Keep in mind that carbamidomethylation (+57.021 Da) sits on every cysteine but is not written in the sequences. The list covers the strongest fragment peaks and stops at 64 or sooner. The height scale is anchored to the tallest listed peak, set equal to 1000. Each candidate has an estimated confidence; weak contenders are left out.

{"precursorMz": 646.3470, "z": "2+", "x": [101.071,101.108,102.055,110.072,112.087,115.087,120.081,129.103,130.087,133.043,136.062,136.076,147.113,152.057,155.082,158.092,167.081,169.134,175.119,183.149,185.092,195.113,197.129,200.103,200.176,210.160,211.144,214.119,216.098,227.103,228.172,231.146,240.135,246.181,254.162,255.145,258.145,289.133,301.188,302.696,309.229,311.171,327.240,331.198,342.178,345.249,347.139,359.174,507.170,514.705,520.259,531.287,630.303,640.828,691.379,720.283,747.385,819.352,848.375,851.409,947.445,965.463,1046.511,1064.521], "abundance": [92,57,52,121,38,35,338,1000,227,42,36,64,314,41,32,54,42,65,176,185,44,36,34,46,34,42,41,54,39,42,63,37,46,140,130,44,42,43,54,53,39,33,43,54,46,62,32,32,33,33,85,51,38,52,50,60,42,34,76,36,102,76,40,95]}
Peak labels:
* 147.113 = y1
* 246.181 = y2
* 345.249 = y3
* 691.379 = y6
* 851.409 = y7
* 965.463 = y8
* 1064.521 = y9
* 228.172 = b2
* 327.240 = b3
* 848.375 = b7
* 947.445 = b8
* 1046.511 = b9
* 129.103 = y1-H2O
* 130.087 = y1-NH3
* 210.160 = b2-H2O
* 211.144 = b2-NH3
* 309.229 = b3-H2O
* 101.108 = a1
* 200.176 = a2
* 347.139 = internal-SCV
* 359.174 = internal-CVV
* 507.170 = internal-CSCV
* 133.043 = imm. C(cam)
Peptide candidates: {"KVVNCSCVVVK": "99%"}
Modified residues: only the fixed ones
Formula: C54H98N16O16S2
Precursor error: +0.5 ppm
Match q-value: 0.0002
Taxon: Neurospora crassa
Measured neutral mass: 1290.679 Da
Order not shown by the fragments: K1-V2, S6-C7

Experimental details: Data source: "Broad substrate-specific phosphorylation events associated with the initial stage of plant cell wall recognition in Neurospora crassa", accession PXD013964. This one is from Neurospora crassa. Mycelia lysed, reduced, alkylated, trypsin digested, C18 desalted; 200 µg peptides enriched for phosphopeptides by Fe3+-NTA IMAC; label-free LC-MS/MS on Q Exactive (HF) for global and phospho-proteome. Experimental condition: strain: FGSC 2489; genotype: wild type; medium: Vogel's salts, pre-grown on 2% sucrose; treatment: glucomannodextrins; dose: 2 mM; time: 2 minute; extract: IMAC phosphopeptide enrichment. Cleaved with trypsin.